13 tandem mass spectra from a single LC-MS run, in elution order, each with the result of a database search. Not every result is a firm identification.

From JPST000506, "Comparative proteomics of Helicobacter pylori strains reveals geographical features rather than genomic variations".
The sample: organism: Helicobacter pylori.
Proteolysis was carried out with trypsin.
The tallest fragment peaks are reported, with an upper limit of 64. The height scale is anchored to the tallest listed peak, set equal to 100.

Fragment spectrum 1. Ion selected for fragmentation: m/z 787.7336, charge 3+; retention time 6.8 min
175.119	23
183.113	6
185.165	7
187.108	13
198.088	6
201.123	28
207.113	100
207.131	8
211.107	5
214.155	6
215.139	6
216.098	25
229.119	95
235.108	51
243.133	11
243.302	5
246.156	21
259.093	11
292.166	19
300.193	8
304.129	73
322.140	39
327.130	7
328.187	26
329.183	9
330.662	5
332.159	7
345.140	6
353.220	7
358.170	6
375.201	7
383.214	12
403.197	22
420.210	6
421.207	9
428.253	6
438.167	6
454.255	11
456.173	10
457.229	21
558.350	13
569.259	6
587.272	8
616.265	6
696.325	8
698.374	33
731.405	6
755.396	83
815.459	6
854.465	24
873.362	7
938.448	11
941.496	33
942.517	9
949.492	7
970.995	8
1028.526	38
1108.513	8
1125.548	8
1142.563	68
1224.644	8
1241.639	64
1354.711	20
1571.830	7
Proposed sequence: AYSVIEESQIVNSSVGPFAHAR
Match probability: 0.99
Stretches of unproven order: A1-Y2, I5-Q9, P17-F18
Peak labels:
175.119  y1
187.108  SV internal
198.088  SQ-H2O internal
207.113  a2
215.139  IE-CO internal
216.098  SQ internal
235.108  b2
243.133  IE internal
246.156  y2
259.093  EE internal
300.193  SVI internal
304.129  b3-H2O
322.140  b3
327.130  ESQ-H2O internal
329.183  SQI internal
345.140  ESQ internal
383.214  y3
403.197  b4-H2O
421.207  b4
428.253  SQIV internal
454.255  y4
698.374  y6
755.396  y7
854.465  y8
941.496  y9
970.995  y18^2
1028.526  y10
1125.548  y11-NH3
1142.563  y11
1241.639  y12
1354.711  y13

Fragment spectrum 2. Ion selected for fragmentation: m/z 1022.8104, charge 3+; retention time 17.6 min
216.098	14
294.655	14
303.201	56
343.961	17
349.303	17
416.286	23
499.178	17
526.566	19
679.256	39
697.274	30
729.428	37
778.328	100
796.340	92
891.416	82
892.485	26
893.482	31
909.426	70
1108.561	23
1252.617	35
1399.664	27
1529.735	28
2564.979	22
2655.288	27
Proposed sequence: (+57.02)-ENHMQVLLEGNTDEFGSSEYNQALGVK
Match probability: 0.20
Competing matches: ENH(+57.02)MQVLLEGNTDEFGSSEYNQALGVK - 0.15
Localization is not certain.
Peak labels for the leading candidate:
216.098  NT internal
303.201  y3
416.286  y4
679.256  b5-H2O
697.274  b5
729.428  y7
778.328  b6-H2O
796.340  b6
891.416  b7-H2O
892.485  y8
909.426  b7
1108.561  y10
1252.617  y12
1399.664  y13

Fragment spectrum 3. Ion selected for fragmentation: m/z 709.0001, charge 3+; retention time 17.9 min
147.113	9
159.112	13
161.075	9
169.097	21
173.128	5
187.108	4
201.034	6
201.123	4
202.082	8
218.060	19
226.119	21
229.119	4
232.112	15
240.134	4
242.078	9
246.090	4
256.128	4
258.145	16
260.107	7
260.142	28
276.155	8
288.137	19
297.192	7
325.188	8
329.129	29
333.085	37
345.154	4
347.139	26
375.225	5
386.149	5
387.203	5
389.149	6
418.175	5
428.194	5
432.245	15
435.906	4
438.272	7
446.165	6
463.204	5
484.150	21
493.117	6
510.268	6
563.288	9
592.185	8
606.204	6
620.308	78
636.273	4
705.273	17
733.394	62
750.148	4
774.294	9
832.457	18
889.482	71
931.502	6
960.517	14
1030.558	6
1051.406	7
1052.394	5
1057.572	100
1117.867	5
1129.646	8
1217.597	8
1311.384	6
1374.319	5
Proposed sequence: GC(+57.02)DIC(+57.02)VSVC(+57.02)PAGVLGMGIEK picked at isotope +3
Match probability: 0.80
Competing matches: GC(+57.02)DIC(+57.02)VSVC(+57.02)PAGLVGMGIEK picked at isotope +3 - 0.05
The peaks leave doubt about the order of one residue pair.
Peak labels for the leading candidate:
147.113  y1
218.060  b2
258.145  y2-H2O
276.155  y2
333.085  b3
418.175  a4
446.165  b4
606.204  b5
705.273  b6
774.294  b7-H2O
1051.406  b9

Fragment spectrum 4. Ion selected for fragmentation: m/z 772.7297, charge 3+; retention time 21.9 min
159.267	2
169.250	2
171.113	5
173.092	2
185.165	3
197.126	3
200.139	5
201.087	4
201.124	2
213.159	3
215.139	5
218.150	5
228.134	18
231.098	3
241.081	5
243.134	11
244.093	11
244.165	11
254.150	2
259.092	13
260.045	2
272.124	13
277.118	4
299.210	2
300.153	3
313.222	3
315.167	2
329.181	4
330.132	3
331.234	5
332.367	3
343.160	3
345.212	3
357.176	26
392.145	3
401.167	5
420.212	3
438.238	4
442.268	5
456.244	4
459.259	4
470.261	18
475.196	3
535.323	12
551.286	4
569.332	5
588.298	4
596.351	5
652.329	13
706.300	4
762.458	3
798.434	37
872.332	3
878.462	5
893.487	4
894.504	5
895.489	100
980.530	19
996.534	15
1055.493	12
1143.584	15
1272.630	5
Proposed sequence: EIEIVNTFENQTPLVENTPK picked at isotope +1
Match probability: 0.45
Peak labels:
215.139  a2
243.134  b2
244.165  y2
345.212  y3
459.259  y4
588.298  y5
980.530  y9-H2O

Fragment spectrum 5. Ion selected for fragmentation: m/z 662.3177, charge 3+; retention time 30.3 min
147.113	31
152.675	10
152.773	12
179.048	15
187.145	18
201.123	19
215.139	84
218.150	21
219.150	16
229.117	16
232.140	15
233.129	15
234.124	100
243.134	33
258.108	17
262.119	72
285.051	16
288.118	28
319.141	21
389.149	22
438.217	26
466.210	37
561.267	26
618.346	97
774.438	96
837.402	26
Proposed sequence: (+57.02)-GFGFVEMQEEGVSEAIAK
Match probability: 0.40
Peak labels:
147.113  y1
201.123  y2-NH3
218.150  y2
229.117  VE internal
234.124  a2
258.108  QE internal
262.119  b2
288.118  SEA internal
319.141  b3
389.149  EMQ internal
438.217  a4
466.210  b4
618.346  y6
774.438  y8

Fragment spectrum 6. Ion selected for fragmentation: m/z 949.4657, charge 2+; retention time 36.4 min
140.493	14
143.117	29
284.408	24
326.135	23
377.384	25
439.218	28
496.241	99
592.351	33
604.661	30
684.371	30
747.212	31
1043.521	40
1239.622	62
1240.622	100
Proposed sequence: LN(-17.03)DLGYPVGTELNPEQR
Match probability: 0.40
Peak labels:
326.135  b3
439.218  b4
496.241  b5
1043.521  y9
1239.622  y11

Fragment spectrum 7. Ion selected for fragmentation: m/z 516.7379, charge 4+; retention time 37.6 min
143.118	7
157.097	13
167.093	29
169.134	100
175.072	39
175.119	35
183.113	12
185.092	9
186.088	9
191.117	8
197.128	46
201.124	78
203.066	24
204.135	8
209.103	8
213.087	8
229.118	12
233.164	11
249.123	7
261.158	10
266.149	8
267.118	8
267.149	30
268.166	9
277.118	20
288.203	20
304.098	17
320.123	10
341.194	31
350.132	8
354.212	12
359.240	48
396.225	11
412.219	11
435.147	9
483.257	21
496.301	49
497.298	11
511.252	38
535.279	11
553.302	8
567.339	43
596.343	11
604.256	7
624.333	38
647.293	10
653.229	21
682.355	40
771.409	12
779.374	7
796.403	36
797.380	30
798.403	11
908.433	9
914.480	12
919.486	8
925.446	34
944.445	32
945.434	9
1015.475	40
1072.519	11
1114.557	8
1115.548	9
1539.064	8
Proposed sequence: DSMGDFLSPVAFDFH(+57.02)HGK
Match probability: 0.70
Peak labels:
175.072  a2
203.066  b2
204.135  y2
268.166  PVA internal
304.098  MGD internal
341.194  y3
535.279  y4
604.256  FDFH(+57.02) internal
653.229  b6
682.355  y5
779.374  y6-H2O
797.380  y6
944.445  y7
1015.475  y8
1114.557  y9

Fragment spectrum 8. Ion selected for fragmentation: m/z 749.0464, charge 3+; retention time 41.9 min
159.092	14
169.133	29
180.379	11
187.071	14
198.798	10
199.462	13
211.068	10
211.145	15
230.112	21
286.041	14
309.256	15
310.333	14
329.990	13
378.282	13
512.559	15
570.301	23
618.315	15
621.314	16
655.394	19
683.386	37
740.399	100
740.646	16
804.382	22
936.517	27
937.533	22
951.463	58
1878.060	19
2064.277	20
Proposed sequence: (+57.02)-VREQLGPVTQEFWDNLEK
Match probability: 0.35
Peak labels:
159.092  imm W
230.112  TQ internal
570.301  b4
618.315  y5
655.394  a5
683.386  b5
740.399  b6
804.382  y6
936.517  b8
951.463  y7

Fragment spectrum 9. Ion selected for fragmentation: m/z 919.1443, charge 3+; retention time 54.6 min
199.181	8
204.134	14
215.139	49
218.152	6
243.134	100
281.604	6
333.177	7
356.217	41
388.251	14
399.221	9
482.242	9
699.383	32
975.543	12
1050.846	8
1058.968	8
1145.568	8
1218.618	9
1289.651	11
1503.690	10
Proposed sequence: ELLEIQENIQQC(+57.02)VGEAREILNQK picked at isotope +1
Match probability: 0.25
Peak labels:
215.139  a2
243.134  b2
356.217  b3

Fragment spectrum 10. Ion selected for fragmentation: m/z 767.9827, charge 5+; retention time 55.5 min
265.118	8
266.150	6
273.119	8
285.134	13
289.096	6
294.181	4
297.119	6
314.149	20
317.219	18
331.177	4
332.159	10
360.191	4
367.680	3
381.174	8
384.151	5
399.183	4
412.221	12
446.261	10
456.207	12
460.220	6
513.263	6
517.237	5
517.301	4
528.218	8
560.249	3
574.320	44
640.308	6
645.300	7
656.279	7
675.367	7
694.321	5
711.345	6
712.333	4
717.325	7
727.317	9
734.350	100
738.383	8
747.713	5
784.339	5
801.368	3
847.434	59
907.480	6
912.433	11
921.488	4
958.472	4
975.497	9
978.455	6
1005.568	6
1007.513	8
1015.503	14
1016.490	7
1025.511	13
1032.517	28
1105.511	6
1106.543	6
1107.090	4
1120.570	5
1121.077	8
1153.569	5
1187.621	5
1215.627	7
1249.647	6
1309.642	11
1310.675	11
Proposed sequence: HFNEQVSKLPSVSFSVISM(+15.99)DLPFSQ(-17.03)GQIC(+57.02)GAEGIK
Match probability: 0.25
Peak labels:
285.134  b2
289.096  C(+57.02)GA internal
297.119  Q(-17.03)GQ internal
314.149  PFS-H2O internal
317.219  y3
332.159  PFS internal
367.680  y7^2
384.151  SQ(-17.03)GQ internal
446.261  y4
517.301  y5
528.218  b4
574.320  y6
656.279  b5
717.325  y7-NH3
734.350  y7
847.434  y8
958.472  y9-NH3
975.497  y9
1032.517  y10

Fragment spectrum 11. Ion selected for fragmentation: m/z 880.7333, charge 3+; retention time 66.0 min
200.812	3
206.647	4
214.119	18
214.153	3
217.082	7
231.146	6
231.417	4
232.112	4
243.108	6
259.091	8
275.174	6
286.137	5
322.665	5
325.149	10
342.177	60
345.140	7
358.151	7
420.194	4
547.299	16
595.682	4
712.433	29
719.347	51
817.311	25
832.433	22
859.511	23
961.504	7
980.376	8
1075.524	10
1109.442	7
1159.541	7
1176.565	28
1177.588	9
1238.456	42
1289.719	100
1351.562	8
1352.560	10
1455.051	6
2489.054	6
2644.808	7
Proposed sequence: (+57.02)-YHSDQEYEEIITDQLGDMQLR
Match probability: 0.45
Competing matches: YH(+57.02)SDQEYEEIITDQLGDMQLR - 0.25
Localization is not certain.
Peak labels for the leading candidate:
286.137  LGD internal
322.665  y5-H2O^2
345.140  TDQ internal
358.151  b2
547.299  y4
719.347  y6
817.311  b6
832.433  y7
980.376  b7
1075.524  y9
1159.541  y10-NH3
1176.565  y10
1238.456  b9
1351.562  b10
1352.560  b10 isotope

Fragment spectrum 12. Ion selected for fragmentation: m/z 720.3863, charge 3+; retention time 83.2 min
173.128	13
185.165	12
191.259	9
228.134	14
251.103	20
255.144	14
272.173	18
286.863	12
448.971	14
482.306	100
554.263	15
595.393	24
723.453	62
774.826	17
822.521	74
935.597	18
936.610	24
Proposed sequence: DYNTDQNISGILVQLPLPR picked at isotope +3
Match probability: 0.90
Stretches of unproven order: D1-I11, P16-L17, P18-R19
Peak labels:
228.134  NI internal
251.103  a2
255.144  y2-NH3
272.173  y2
482.306  y4
595.393  y5
723.453  y6
822.521  y7
935.597  y8

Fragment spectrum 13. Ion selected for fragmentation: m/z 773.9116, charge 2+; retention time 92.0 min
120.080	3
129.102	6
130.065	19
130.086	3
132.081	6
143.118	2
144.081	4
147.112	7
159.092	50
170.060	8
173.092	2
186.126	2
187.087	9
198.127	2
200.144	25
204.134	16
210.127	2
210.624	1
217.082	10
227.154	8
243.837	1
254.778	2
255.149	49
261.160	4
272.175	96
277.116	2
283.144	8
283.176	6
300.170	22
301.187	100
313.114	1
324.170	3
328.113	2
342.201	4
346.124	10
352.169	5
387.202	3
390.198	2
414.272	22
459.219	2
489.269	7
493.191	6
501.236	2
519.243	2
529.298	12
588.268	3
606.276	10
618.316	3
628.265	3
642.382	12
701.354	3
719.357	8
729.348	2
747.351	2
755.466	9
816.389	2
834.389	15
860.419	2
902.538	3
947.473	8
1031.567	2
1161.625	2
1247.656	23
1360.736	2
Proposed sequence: unassigned